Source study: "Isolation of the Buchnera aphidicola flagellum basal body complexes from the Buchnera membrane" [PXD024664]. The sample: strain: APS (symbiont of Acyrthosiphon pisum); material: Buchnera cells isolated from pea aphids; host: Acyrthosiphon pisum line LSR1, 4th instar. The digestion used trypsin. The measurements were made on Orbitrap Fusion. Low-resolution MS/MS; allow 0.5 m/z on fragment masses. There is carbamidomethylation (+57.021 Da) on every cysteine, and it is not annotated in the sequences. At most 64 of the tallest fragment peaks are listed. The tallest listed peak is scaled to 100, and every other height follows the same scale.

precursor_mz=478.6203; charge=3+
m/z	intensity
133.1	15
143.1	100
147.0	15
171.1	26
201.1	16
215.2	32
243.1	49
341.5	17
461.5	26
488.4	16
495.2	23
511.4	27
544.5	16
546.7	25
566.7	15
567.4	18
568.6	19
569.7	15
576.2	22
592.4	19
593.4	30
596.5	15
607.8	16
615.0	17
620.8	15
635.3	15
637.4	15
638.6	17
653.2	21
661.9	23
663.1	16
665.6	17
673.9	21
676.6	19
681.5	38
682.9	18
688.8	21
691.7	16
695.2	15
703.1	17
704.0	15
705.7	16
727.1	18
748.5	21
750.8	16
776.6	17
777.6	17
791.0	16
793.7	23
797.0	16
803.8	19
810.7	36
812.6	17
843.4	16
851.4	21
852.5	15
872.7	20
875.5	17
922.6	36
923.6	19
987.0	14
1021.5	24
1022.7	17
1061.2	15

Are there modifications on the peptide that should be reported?
None.

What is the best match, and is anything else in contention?
AVLEVAGIHNVLAK
Confidence in the match: confident, 99%

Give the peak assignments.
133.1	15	unassigned
143.1	100	a2+
147.0	15	y1+
171.1	26	b2+
201.1	16	y2-NH3+
215.2	32	unassigned
243.1	49	unassigned
341.5	17	y10+++ or y6++
461.5	26	unassigned
488.4	16	unassigned
495.2	23	unassigned
511.4	27	y10++
544.5	16	y5+
546.7	25	unassigned
566.7	15	unassigned
567.4	18	unassigned
568.6	19	unassigned
569.7	15	unassigned
576.2	22	y11++
592.4	19	unassigned
593.4	30	unassigned
596.5	15	unassigned
607.8	16	unassigned
615.0	17	unassigned
620.8	15	unassigned
635.3	15	unassigned
637.4	15	unassigned
638.6	17	unassigned
653.2	21	unassigned
661.9	23	unassigned
663.1	16	unassigned
665.6	17	unassigned
673.9	21	unassigned
676.6	19	unassigned
681.5	38	y6+
682.9	18	unassigned
688.8	21	unassigned
691.7	16	unassigned
695.2	15	unassigned
703.1	17	unassigned
704.0	15	unassigned
705.7	16	unassigned
727.1	18	unassigned
748.5	21	unassigned
750.8	16	unassigned
776.6	17	unassigned
777.6	17	unassigned
791.0	16	unassigned
793.7	23	unassigned
797.0	16	unassigned
803.8	19	unassigned
810.7	36	unassigned
812.6	17	unassigned
843.4	16	unassigned
851.4	21	y8+
852.5	15	y8+ iso1
872.7	20	unassigned
875.5	17	unassigned
922.6	36	y9+
923.6	19	y9+ iso1
987.0	14	unassigned
1021.5	24	y10+
1022.7	17	unassigned
1061.2	15	unassigned

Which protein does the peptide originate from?
Small ribosomal subunit protein uS5 (rpsE, P57574), residues 114 to 127.

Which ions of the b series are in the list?
b2.

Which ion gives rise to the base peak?
Ion: a2+. m/z: 143.1. Corresponds to the first 2 residues (AV), charge 1+, minus CO.